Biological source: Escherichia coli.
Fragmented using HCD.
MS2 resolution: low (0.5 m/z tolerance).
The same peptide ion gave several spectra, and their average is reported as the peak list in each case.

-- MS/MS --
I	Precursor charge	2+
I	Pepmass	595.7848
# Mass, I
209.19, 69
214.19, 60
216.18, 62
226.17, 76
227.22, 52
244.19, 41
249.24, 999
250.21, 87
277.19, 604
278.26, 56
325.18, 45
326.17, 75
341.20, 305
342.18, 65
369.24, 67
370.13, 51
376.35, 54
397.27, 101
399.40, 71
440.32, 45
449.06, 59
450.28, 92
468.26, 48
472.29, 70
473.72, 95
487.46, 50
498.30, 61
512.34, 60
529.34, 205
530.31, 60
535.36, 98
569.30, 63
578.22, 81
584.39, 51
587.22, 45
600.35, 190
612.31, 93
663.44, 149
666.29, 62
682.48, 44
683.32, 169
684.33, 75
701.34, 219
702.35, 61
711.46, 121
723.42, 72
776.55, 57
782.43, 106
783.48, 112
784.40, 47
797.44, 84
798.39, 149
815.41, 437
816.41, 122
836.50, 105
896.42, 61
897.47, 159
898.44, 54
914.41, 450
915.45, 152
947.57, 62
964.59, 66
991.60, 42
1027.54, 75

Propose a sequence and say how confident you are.
YLVNTAGMHAN (prob. 0.99)

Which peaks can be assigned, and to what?
249.24 (a2), 277.19 (b2), 914.41 (y9), 815.41 (y8), 341.20 (y3), 701.34 (y7), 529.34 (y5), 600.35 (y6), 683.32 (y7-H2O), 897.47 (y9-NH3), 915.45 (y9 iso1), 798.39 (y8-NH3), 816.41 (y8 iso1), 797.44 (y8-H2O), 1027.54 (y10), 896.42 (y9-H2O), 530.31 (y5 iso1), 898.44 (y9-NH3 iso1), 376.35 (b3)

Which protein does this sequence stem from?
Alpha-ketoglutarate permease (kgtP, P0AEX3), residues 269 to 279.